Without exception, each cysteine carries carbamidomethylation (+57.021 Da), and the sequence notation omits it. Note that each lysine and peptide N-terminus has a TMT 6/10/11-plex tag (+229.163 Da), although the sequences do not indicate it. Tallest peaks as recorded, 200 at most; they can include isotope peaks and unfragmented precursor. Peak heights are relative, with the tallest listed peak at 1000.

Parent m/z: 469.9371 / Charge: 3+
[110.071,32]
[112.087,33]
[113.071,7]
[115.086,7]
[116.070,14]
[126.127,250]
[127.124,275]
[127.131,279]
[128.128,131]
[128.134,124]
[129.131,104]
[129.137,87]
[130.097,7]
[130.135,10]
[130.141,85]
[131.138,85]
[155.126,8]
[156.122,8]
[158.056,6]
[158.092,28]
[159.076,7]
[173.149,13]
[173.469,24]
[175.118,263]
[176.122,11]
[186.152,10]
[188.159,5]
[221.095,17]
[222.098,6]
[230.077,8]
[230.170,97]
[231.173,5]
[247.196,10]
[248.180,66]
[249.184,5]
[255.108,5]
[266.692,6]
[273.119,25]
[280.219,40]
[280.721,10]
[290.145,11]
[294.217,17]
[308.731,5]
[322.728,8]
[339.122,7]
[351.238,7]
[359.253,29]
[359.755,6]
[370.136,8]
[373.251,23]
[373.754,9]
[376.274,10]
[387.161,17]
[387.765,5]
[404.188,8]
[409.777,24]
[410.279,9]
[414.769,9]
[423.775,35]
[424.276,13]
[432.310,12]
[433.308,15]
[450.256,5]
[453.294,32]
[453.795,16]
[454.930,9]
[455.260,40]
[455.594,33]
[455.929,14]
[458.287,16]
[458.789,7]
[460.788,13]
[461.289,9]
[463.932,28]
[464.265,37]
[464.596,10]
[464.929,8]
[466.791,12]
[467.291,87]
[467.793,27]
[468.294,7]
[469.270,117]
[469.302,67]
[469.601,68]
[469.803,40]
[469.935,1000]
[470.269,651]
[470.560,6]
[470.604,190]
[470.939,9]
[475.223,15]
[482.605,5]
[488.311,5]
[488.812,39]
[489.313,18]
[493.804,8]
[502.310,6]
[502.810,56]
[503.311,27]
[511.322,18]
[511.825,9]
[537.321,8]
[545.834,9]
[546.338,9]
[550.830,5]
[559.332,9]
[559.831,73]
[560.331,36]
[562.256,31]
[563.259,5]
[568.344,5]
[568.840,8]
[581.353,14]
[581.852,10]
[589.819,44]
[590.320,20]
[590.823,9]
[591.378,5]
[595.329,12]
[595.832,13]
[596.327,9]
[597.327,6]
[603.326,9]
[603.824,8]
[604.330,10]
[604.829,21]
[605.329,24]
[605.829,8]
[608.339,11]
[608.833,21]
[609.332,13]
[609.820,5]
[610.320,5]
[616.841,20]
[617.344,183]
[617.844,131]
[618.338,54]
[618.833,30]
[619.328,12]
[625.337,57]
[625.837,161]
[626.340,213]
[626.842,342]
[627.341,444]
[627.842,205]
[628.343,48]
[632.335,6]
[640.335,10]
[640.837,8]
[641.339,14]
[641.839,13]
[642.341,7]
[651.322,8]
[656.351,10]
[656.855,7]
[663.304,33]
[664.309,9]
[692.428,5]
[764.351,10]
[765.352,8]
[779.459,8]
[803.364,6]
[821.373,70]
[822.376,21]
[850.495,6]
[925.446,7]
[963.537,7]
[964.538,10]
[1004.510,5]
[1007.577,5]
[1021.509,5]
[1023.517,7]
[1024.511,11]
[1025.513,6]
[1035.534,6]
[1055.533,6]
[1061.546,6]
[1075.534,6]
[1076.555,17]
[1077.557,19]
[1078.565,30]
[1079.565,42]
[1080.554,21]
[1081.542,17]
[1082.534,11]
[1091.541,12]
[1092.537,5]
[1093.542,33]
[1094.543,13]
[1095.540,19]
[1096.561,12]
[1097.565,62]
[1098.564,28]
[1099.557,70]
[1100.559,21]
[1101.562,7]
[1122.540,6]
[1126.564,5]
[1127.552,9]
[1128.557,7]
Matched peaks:
469.935 precursor³⁺
470.269 precursor³⁺+i
127.131 reporter ion
127.124 reporter ion
175.118 y1
126.127 reporter ion
470.604 precursor³⁺+2i
617.344 b8²⁺
617.844 b8²⁺+i
128.128 reporter ion
128.134 reporter ion
129.131 reporter ion
230.170 tag ion
129.137 reporter ion
467.291 b5²⁺
130.141 reporter ion
131.138 reporter ion
559.831 b7²⁺
821.373 y8
502.810 b6²⁺
464.265 precursor-NH3³⁺
560.331 b7²⁺+i
423.775 b4²⁺
112.087 imm R-NH3
663.304 y6
562.256 y5
158.092 y1-NH3
463.932 precursor-H2O³⁺
467.793 b5²⁺+i
503.311 b6²⁺+i
273.119 y2-NH3
373.251 b3²⁺
608.833 b8-NH3²⁺
822.376 y8+i
294.217 b1²⁺
387.161 y3-NH3
458.287 b5-H2O²⁺
475.223 y4
424.276 b4²⁺+i
609.332 b8-NH3²⁺+i
608.339 b8-H2O²⁺
176.122 y1+i
290.145 y2
764.351 y7
464.596 precursor-NH3³⁺+i
130.135 reporter ion
373.754 b3²⁺+i
470.939 precursor³⁺+3i
664.309 y6+i
414.769 b4-H2O²⁺
464.929 precursor-NH3³⁺+2i
404.188 y3
493.804 b6-H2O²⁺
322.728 b2²⁺
765.352 y7+i
468.294 b5²⁺+2i
458.789 b5-H2O²⁺+i
803.364 y8-H2O
563.259 y5+i
550.830 b7-H2O²⁺
231.173 tag ion+i
Ranked matches:
1. KGTTSANDR	0.99
Modified residues: only the fixed ones; Molecular formula: C52[13C]8H104N16[15N]2O20; Mass error: +0.8 ppm; Share of listed intensity explained: 58%; Protein: Band 7 domain-containing protein (CTHT_0019930, G0S372); Protein positions: 126-134; Observed mass: 1406.789 Da

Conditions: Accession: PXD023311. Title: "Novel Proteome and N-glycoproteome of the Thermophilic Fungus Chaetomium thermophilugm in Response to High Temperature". Sample origin: Thermochaetoides thermophila. Experimental condition: strain: CGMCC 3.17990; material: mycelium; medium: CCM medium; time: 3 days growth; temperature: 30, 50 and 55 °C mixed in one TMT set; fraction: 9. Protein cleavage by trypsin. MS2 spectra: HCD, acquired on Q Exactive Plus.